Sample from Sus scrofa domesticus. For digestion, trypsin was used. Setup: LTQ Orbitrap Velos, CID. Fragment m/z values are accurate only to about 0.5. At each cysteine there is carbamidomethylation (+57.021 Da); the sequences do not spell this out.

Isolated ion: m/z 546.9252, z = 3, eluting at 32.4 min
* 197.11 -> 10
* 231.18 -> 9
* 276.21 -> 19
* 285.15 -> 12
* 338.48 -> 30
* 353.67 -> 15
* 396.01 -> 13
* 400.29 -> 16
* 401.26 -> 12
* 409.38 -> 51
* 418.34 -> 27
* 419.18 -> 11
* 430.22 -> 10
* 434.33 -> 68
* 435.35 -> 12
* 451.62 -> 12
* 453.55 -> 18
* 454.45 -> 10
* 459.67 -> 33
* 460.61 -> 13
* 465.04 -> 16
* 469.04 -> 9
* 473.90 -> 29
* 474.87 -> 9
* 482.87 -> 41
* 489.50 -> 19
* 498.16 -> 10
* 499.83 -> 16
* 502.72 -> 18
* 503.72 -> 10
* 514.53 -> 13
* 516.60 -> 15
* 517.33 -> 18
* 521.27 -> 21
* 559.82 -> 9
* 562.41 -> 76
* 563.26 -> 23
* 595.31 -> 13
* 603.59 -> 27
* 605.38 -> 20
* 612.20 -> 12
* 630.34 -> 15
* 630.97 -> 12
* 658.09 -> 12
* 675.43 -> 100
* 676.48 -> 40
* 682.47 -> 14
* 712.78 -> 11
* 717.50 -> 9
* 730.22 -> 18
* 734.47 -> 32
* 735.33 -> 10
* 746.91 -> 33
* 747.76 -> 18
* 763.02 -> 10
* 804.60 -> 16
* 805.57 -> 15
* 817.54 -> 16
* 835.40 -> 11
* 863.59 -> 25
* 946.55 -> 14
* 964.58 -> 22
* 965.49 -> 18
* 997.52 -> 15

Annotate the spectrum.
276.21,y2
409.38,b7-H2O++
418.34,b7++
434.33,y4
435.35,y4 isotope
453.55,y8++
473.90,b8-H2O++
482.87,b8++
562.41,y5
563.26,y5 isotope
603.59,b10++
605.38,b5
675.43,y6
676.48,y6 isotope
682.47,b12++
734.47,b6
735.33,b6 isotope
746.91,b13++
804.60,y7
835.40,b7
964.58,b8

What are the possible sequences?
REGFDETEIQSAEK
Posterior probability: 0.99

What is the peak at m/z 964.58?
Peak m/z 964.58 -> b8: the first 8 residues (REGFDETE), charge 1+.